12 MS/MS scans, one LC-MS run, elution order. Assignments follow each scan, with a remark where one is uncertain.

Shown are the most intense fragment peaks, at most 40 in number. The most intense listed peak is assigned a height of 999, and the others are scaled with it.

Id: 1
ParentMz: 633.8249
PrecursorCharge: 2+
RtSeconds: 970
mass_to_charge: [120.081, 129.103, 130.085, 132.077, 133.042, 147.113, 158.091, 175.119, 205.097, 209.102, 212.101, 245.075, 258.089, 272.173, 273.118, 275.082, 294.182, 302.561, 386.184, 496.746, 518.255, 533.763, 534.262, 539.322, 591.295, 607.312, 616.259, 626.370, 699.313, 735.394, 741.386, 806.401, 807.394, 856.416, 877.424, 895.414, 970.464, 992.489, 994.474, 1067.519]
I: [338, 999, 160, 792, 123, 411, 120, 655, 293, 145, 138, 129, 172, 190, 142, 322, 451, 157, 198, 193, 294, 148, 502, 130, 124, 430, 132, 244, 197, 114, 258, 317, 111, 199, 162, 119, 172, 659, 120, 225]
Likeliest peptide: KAPNN(+0.98)DSPAVPR
Match probability: 0.95
Formula: C53H87N17O19; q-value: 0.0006; Protein's organism: Tenebrio molitor; Neutral mass: 1265.635 Da
Assignments:
158.091 y1-NH3
175.119 y1
272.173 y2
534.262 y10 2+
539.322 y5
626.370 y6
741.386 y7
856.416 y8
970.464 y9
1067.519 y10

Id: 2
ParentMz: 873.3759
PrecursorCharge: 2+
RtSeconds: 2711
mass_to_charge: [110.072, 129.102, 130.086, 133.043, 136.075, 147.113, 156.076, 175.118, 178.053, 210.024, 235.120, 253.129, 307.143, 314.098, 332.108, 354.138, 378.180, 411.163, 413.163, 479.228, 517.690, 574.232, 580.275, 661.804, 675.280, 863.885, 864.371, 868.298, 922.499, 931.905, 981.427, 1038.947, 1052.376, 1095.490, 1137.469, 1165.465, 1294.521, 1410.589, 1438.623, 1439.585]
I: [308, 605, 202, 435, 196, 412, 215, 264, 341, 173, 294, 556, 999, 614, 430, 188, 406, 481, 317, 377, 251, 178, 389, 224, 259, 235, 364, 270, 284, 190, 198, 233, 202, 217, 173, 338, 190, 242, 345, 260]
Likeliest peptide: C(+57.02)FDREC(+57.02)PSLTTAC(+57.02)K picked at isotope +1
Match probability: 0.99
Formula: C70H113N21O25S3; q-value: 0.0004; Protein's organism: Tenebrio molitor; Neutral mass: 1744.737 Da (M+1 peak)
Assignments:
129.102 y1-H2O
130.086 y1-NH3
133.043 a1
147.113 y1
307.143 y2
378.180 y3
479.228 y4
517.690 b8-H2O 2+
574.232 b9-H2O 2+
580.275 y5
661.804 y11 2+
675.280 b11-H2O 2+
863.885 prec-H2O 2+
864.371 prec-NH3 2+
868.298 b6
1052.376 b8
1165.465 b9
1438.623 b12

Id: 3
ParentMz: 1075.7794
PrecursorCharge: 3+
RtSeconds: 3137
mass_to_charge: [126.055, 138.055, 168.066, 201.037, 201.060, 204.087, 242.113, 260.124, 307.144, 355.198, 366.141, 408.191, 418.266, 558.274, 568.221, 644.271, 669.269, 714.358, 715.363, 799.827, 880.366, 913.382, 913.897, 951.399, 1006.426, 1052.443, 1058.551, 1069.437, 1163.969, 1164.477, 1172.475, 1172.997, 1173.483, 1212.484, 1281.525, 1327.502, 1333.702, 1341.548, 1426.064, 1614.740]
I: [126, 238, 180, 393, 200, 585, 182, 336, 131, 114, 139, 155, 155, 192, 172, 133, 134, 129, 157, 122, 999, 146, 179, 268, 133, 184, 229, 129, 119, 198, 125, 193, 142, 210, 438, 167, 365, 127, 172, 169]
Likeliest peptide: TGTIC(+57.02)EPHC(+57.02)REPC(+57.02)LNADC(+57.02)TAPNTC(+57.02)TC(+57.02)K picked at isotope +2
Match probability: 0.99
Formula: C125H203N41O47S6; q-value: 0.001; Neutral mass: 3224.316 Da (M+2 peak)
Assignments:
242.113 b3-H2O
260.124 b3
307.144 y2
355.198 b4-H2O
408.191 y3
568.221 y4
644.271 b6-H2O
669.269 y5
799.827 b13 2+
880.366 y7
913.382 b15 2+
951.399 y8
1006.426 b17 2+
1052.443 y9
1069.437 prec-NH3 3+
1163.969 b20-NH3 2+
1164.477 y19 2+
1172.475 b20 2+
1212.484 y10
1281.525 y21 2+
1327.502 y11
1341.548 b11
1426.064 y23 2+

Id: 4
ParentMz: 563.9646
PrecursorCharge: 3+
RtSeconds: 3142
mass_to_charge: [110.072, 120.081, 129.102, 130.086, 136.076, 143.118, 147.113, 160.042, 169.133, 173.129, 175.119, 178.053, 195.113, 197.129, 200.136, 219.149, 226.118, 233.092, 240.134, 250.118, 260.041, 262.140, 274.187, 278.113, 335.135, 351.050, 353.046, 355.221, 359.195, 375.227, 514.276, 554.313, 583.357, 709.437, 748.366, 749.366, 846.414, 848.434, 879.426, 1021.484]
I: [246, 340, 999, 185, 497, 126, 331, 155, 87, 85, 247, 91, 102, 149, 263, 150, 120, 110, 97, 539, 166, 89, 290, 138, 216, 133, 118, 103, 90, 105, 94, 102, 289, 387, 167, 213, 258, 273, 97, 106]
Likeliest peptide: KVEDELKPSC(+57.02)LDVR picked at isotope +2
Match probability: 0.80
Also possible: anything else 0.20
Neutral mass: 1688.872 Da (M+2 peak)
Assignments:
175.119 y1
195.113 y3 2+
274.187 y2
749.366 y6
846.414 y7

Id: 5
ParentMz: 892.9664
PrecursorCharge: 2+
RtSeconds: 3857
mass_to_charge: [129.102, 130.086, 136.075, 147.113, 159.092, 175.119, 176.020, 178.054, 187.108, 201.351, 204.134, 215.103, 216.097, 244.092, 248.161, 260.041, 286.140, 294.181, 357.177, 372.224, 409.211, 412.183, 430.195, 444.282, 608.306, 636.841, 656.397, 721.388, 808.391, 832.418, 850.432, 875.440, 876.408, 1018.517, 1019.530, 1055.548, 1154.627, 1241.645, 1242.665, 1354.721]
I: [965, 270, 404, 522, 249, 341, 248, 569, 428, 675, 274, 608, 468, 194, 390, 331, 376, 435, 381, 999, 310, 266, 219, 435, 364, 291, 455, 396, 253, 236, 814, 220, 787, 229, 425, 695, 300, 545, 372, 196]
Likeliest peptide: DVSQLSVGSEHNLAVTK picked at isotope +1
Match probability: 0.90
Formula: C75H126N22O28; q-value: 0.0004; Protein's organism: Tenebrio molitor; Neutral mass: 1783.918 Da (M+1 peak)
Assignments:
129.102 y1-H2O
130.086 y1-NH3
147.113 y1
187.108 a2
215.103 b2
248.161 y2
412.183 b4-H2O
430.195 b4
1055.548 y10
1154.627 y11
1241.645 y12
1354.721 y13

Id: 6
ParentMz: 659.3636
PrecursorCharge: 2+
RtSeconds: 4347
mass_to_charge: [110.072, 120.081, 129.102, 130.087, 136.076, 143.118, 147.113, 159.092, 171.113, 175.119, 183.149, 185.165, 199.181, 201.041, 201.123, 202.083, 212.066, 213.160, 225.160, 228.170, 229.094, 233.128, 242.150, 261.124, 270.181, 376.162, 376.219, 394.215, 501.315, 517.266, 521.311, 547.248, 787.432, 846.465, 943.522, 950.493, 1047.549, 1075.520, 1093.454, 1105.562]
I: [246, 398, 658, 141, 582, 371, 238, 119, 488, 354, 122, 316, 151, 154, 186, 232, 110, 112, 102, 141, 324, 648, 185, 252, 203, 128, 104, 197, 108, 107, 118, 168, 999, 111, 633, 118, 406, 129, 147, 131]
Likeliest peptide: GLVPYPNSITQK picked at isotope +1
Match probability: 0.99
Formula: C60H97N15O18; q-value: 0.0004; Protein's organism: Tenebrio molitor; Neutral mass: 1316.713 Da (M+1 peak)
Assignments:
129.102 y1-H2O
130.087 y1-NH3
136.076 Imm-Y
143.118 a2
147.113 y1
171.113 b2
270.181 b3
376.219 y3
394.215 y7 2+
787.432 y7
950.493 y8
1047.549 y9

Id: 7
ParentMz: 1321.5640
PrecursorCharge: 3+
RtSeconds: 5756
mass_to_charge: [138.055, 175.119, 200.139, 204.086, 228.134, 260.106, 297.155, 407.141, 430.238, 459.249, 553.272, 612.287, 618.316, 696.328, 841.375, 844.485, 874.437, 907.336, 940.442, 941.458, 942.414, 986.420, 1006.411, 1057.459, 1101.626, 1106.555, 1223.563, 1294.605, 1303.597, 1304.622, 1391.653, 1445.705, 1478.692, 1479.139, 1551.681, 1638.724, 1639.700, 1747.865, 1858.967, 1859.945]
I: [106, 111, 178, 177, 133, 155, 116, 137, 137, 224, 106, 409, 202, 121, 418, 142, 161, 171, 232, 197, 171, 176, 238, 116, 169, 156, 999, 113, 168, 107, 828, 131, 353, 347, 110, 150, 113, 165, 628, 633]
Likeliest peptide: VC(+57.02)M(+15.99)WADQVPEC(+57.02)KN(+0.98)EEVAGGFSC(+57.02)PAPGEVSNSGSFSR
Match probability: 0.90
Formula: C165H248N46O60S4; Protein's organism: Tenebrio molitor; Neutral mass: 3961.670 Da
Assignments:
175.119 y1
200.139 int QV-CO
228.134 int QV
260.106 b2
407.141 b3
553.272 y5
612.287 y12 2+
696.328 y14 2+
841.375 y8
907.336 b7
940.442 y9
942.414 b8-CH4SO
1006.411 b8
1223.563 y12
1294.605 y13
1391.653 y14
1479.139 y28 2+
1551.681 y15
1638.724 y16

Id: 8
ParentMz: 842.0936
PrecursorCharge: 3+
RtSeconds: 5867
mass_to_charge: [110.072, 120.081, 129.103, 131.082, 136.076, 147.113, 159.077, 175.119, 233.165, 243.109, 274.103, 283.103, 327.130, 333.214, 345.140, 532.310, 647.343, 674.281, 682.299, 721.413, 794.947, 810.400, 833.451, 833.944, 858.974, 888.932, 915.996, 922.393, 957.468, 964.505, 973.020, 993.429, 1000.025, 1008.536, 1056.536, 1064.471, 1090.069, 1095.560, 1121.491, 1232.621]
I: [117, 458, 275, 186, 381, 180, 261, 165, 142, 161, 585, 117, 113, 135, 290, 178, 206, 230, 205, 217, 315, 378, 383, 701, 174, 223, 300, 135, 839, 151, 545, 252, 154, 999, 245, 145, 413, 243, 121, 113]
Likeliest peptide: SADAYANNQFASELVTVSVPQRR picked at isotope +1
Match probability: 0.90
Formula: C108H171N33O37; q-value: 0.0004; Protein's organism: Tenebrio molitor; Neutral mass: 2523.259 Da (M+1 peak)
Assignments:
120.081 Imm-F
131.082 a2
136.076 Imm-Y
159.077 b2
175.119 y1
243.109 int NQ
274.103 b3
327.130 b4-H2O
345.140 b4
721.413 y13 2+
794.947 y14 2+
858.974 y15 2+
915.996 y16 2+
964.505 y17-NH3 2+
973.020 y17 2+
1000.025 y18-NH3 2+
1008.536 y18 2+
1090.069 y19 2+

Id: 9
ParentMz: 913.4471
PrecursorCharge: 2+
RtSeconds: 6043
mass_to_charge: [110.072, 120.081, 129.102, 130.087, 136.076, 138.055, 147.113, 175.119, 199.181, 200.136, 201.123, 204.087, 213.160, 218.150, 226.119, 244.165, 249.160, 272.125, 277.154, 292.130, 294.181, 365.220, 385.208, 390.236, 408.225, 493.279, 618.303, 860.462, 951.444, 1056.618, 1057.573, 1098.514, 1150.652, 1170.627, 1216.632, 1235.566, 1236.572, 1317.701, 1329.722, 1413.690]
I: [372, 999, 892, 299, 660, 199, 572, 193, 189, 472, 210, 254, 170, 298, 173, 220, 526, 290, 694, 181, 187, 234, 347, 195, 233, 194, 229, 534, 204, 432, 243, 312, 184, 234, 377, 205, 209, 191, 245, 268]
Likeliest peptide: IYLAEHFDDLDQFAK picked at isotope +1
Match probability: 0.99
Formula: C85H121N19O26; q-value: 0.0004; Neutral mass: 1824.880 Da (M+1 peak)
Assignments:
110.072 Imm-H
120.081 Imm-F
129.102 y1-H2O
130.087 y1-NH3
136.076 Imm-Y
147.113 y1
201.123 y2-NH3
218.150 y2
249.160 a2
277.154 b2
365.220 y3
390.236 b3
493.279 y4
951.444 y8
1098.514 y9
1235.566 y10
1236.572 y10 isotope

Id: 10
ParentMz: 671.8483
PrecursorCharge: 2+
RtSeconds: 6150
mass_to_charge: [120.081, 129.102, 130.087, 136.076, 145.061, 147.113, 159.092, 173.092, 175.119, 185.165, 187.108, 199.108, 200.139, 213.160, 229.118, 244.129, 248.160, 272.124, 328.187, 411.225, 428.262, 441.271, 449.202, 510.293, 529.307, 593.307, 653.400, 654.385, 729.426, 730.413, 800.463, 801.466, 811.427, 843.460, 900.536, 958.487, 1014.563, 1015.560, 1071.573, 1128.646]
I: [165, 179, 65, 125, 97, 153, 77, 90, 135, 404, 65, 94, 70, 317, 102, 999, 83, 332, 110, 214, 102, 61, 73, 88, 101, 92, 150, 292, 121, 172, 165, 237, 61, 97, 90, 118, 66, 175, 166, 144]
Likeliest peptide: (+57.02)-DVIDLGYVYTK
Match probability: 0.55
Also possible: D(+57.02)VIDLGYVYTK 0.15; anything else 0.30
Localization is not certain.
Neutral mass: 1341.682 Da
Assignments, assuming the first:
129.102 y1-H2O
130.087 y1-NH3
136.076 Imm-Y
145.061 a1
147.113 y1
244.129 a2
248.160 y2
272.124 b2
328.187 int VID
411.225 y3
441.271 int VIDL
449.202 int DLGY
510.293 y4
843.460 y7
958.487 y8
1071.573 y9

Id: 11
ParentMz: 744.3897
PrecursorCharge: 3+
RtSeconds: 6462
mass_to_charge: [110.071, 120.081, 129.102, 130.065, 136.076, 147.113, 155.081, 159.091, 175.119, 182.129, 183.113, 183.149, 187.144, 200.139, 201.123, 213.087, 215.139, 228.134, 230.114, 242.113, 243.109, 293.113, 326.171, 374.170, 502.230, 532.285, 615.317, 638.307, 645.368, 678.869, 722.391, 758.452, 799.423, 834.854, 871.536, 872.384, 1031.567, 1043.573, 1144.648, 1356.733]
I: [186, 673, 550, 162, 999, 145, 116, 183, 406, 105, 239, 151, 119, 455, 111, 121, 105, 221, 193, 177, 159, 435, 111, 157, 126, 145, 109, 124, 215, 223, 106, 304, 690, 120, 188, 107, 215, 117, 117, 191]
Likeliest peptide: QVYELPGSPDLC(+57.02)ILLNKDR picked at isotope +1
Match probability: 0.99
Formula: C98H160N26O31S; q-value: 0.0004; Protein's organism: Tenebrio molitor; Neutral mass: 2230.147 Da (M+1 peak)
Assignments:
136.076 Imm-Y
155.081 int PG
175.119 y1
200.139 a2
213.087 int PD
228.134 b2
242.113 int PGS
293.113 int YE
326.171 int PDL
374.170 b3-NH3
502.230 b4-H2O
532.285 y4
615.317 b5-H2O
645.368 y5
678.869 y11 2+
722.391 y12 2+
758.452 y6
799.423 y14 2+
871.536 y7
1031.567 y8
1144.648 y9
1356.733 y11

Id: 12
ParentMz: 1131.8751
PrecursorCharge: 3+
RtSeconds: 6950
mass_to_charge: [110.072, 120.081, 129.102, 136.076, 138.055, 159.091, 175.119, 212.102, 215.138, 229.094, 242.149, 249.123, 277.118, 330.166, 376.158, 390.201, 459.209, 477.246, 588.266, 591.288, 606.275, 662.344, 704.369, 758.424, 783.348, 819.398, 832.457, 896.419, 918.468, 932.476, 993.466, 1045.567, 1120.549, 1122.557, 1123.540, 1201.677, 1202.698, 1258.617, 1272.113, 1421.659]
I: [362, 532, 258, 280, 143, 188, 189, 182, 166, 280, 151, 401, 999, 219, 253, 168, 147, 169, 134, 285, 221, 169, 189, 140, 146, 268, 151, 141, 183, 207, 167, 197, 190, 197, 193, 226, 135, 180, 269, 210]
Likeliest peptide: FEITDIEPALDTC(+57.02)THLIYGYAAINEETYK picked at isotope +3
Match probability: 0.90
Formula: C153H228N34O51S; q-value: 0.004; Protein's organism: Tenebrio molitor; Neutral mass: 3392.603 Da (M+3 peak)
Assignments:
110.072 Imm-H
120.081 Imm-F
129.102 y1-H2O
136.076 Imm-Y
215.138 int IT
249.123 a2
277.118 b2
330.166 int ITD
390.201 b3
459.209 int EITD
588.266 b5-H2O
606.275 b5
783.348 y6
896.419 y7
1272.113 y22 2+
1421.659 y12

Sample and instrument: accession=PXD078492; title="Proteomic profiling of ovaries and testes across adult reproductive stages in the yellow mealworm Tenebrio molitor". Taxon: Tenebrio molitor. The study profiles the proteomes of adult yellow mealworm gonads to follow reproductive ageing. Ovaries and testes were taken from one eclosion cohort at 1, 20 and 50 days after eclosion: newly emerged adults, peak oviposition and post-peak. Gonad proteins digested to peptides; EASY-nLC 1200 with C18 trap and 15 cm analytical column, 120-min gradient, Q Exactive HF, data-dependent acquisition. The sample: material: ovary; time: 1 days post-eclosion. Proteolysis: trypsin. Setup: Q Exactive HF, HCD.